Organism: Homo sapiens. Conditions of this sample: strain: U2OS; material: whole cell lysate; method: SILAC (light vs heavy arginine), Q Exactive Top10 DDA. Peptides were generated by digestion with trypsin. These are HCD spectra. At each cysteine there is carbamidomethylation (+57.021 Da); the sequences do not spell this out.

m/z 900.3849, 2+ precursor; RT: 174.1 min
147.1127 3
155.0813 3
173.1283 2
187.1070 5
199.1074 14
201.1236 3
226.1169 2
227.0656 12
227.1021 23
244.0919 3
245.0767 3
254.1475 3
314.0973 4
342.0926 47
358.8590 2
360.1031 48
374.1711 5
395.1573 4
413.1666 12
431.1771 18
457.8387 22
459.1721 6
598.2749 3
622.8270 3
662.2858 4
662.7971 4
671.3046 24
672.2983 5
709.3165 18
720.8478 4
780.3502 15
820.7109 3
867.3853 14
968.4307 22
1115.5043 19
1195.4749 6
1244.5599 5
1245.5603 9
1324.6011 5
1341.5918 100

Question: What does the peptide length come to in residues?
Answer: 16 residues.

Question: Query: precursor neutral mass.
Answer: Mass (neutral) 1798.755 Da, computed as (m/z − 1.00728) × 2.

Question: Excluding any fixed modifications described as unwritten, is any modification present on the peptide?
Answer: Yes, the following: deamidation on Q6.

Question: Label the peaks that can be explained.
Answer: y1 +K (147.1127) | y6 (709.3165) | y7 +A (780.3502) | y8 +S (867.3853) | y9 +T (968.4307) | y10 +F (1115.5043) | y12 +PQ[Deamidated] (1341.5918) | y12²⁺ (671.3046) | b2 +ED (245.0767) | b3 +D (360.1031) | b4 +V (459.1721) | y12-NH3²⁺ (662.7971) | b2-H2O (227.0656) | b3-H2O (342.0926) | a4 (431.1771) | internal PQ[Deamidated]-CO (199.1074) | internal PQ[Deamidated] (227.1021) | internal EN (244.0919) | internal PQ[Deamidated]F (374.1711)

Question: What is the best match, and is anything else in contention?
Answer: EDDVPQ[Deamidated]FTSAGENFDK 0.99

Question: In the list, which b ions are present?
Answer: b2, b3 and b4.

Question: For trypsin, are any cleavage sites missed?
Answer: No, none.